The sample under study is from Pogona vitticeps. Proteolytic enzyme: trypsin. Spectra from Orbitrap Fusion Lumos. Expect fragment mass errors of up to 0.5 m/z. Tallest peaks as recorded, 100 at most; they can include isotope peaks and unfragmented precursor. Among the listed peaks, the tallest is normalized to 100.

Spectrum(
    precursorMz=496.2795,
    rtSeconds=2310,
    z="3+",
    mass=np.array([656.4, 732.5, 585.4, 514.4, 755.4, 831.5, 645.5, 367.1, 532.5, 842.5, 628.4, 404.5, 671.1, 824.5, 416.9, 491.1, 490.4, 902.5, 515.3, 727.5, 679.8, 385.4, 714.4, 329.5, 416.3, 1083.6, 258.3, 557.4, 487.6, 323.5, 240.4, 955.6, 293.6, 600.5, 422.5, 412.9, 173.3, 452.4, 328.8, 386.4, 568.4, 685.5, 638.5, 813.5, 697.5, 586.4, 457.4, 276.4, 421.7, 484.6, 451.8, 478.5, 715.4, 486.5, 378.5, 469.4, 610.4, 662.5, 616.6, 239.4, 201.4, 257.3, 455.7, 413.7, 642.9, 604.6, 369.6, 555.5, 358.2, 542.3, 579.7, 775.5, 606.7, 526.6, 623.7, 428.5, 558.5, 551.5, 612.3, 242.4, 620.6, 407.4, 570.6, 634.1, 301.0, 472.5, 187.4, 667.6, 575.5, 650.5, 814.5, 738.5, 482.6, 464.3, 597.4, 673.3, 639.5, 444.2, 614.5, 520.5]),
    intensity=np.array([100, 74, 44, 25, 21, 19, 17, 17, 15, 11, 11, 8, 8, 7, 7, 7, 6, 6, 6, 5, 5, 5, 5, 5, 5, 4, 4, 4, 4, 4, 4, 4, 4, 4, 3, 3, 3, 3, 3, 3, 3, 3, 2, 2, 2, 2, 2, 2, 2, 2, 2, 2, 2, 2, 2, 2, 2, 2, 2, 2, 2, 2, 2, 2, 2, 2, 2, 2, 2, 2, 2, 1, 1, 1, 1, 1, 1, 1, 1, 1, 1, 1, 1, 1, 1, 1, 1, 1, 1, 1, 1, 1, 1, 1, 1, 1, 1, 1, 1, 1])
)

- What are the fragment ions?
  y2 at 276.4 | y3 at 404.5 | y4 at 532.5 | y5 at 645.5 | y6 at 732.5 | y6^2 at 367.1 | y7 at 831.5 | y7^2 at 416.3 | y8 at 902.5 | y8^2 at 451.8 | y9^2 at 487.6 | b3 at 385.4 | b4 at 514.4 | b5 at 585.4 | b6 at 656.4 | b6^2 at 328.8 | b7 at 755.4 | b7^2 at 378.5 | b8 at 842.5 | b9 at 955.6 | b10 at 1083.6 | b12^2 at 671.1 | y5-NH3 at 628.4 | b5-NH3 at 568.4 | b8-H2O at 824.5 | b5 iso1 at 586.4

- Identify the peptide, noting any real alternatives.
  RLDEAAVSLQKEK - 99%